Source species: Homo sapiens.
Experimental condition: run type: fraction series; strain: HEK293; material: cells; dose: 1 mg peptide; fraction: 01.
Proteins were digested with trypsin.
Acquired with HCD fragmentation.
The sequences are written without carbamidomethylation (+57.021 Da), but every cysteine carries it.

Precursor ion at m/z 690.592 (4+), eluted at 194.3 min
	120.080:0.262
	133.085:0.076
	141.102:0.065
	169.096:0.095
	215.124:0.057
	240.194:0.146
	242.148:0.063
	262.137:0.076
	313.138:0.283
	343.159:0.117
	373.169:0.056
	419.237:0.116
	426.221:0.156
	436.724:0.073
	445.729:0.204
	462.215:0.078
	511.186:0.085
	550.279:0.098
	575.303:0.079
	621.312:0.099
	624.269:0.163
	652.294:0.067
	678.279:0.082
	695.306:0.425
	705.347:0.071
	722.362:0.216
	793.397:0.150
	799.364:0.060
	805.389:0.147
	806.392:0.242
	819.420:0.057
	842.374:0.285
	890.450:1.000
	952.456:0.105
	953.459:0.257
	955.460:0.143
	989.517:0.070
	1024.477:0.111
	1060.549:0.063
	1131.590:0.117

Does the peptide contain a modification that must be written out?
Yes, modified as follows: carbamylation on the N-terminus.

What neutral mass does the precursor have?
It is 2758.339 Da, since (m/z − 1.00728) × 4 gives that value.

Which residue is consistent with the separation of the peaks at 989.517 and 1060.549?
The observed gap, 71.032, agrees with the residue mass of alanine (A), 71.037.

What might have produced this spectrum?
1. [Carbamyl]-HSQDLAFLSMLNDIAAVPATAMPFR | firm

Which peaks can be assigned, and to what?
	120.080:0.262 [imm F]
	133.085:0.076 [unknown]
	141.102:0.065 [PA-CO internal]
	169.096:0.095 [PA internal]
	215.124:0.057 [unknown]
	240.194:0.146 [unknown]
	242.148:0.063 [AAV internal]
	262.137:0.076 [unknown]
	313.138:0.283 [unknown]
	343.159:0.117 [LND internal]
	373.169:0.056 [unknown]
	419.237:0.116 [y3]
	426.221:0.156 [unknown]
	436.724:0.073 [y8-H2O++]
	445.729:0.204 [y8++]
	462.215:0.078 [unknown]
	511.186:0.085 [b4]
	550.279:0.098 [y4]
	575.303:0.079 [unknown]
	621.312:0.099 [y5]
	624.269:0.163 [b5]
	652.294:0.067 [unknown]
	678.279:0.082 [b6-NH3]
	695.306:0.425 [b6]
	705.347:0.071 [unknown]
	722.362:0.216 [y6]
	793.397:0.150 [y7]
	799.364:0.060 [unknown]
	805.389:0.147 [unknown]
	806.392:0.242 [unknown]
	819.420:0.057 [unknown]
	842.374:0.285 [b7]
	890.450:1.000 [y8]
	952.456:0.105 [unknown]
	953.459:0.257 [unknown]
	955.460:0.143 [b8]
	989.517:0.070 [y9]
	1024.477:0.111 [b9-H2O]
	1060.549:0.063 [y10]
	1131.590:0.117 [y11]

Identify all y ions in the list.
y3, y4, y5, y6, y7, y8, y9, y10 and y11.

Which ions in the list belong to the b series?
b4, b5, b6, b7 and b8.

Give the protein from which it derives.
Fatty acid synthase (FASN, P49327), residues 444 to 468.

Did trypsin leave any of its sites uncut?
No missed sites.